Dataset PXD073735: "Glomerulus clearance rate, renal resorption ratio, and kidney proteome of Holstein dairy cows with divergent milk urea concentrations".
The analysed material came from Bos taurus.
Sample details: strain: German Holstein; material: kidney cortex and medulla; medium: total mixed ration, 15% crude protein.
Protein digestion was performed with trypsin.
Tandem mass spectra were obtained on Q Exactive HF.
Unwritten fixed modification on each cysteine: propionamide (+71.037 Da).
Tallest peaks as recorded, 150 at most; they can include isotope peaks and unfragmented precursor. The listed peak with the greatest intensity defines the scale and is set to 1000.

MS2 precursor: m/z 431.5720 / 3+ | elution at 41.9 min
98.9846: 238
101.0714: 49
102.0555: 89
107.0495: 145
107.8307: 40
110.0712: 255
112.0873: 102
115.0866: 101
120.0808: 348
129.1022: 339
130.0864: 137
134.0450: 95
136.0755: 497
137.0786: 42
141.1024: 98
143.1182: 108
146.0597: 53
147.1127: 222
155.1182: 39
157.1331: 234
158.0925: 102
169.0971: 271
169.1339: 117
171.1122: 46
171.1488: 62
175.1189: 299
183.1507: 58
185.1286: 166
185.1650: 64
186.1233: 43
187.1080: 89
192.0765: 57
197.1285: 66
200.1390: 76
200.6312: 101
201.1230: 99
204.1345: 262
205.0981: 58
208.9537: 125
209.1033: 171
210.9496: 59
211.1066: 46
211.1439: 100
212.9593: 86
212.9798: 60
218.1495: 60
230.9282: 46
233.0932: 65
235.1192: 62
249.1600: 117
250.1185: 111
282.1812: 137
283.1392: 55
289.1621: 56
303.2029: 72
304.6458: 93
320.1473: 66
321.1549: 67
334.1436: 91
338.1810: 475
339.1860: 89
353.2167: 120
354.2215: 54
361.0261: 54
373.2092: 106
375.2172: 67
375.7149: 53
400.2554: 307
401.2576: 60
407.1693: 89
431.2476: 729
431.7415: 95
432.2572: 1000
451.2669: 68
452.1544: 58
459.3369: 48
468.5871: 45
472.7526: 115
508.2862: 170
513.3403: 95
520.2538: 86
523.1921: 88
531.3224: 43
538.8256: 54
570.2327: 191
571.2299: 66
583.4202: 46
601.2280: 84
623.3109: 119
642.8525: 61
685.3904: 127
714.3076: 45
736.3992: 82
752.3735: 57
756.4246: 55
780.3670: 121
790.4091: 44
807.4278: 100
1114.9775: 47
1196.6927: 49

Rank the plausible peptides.
PHGDYPLIPVGK
How sure: 99%

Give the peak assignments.
- immonium H, 110.0712
- y1-H2O+, 129.1022
- y1-NH3+, 130.0864
- immonium Y, 136.0755
- immonium Y M+1, 137.0786
- y1+, 147.1127
- y2-H2O+, 186.1233
- y2-NH3+, 187.1080
- y4++, 200.6312
- y2+, 204.1345
- b2+, 235.1192
- y3+, 303.2029
- b6++, 334.1436
- y4+, 400.2554
- y4+ M+1, 401.2576
- b4+, 407.1693
- y5+, 513.3403
- b5+, 570.2327
- a7+, 752.3735
- b7+, 780.3670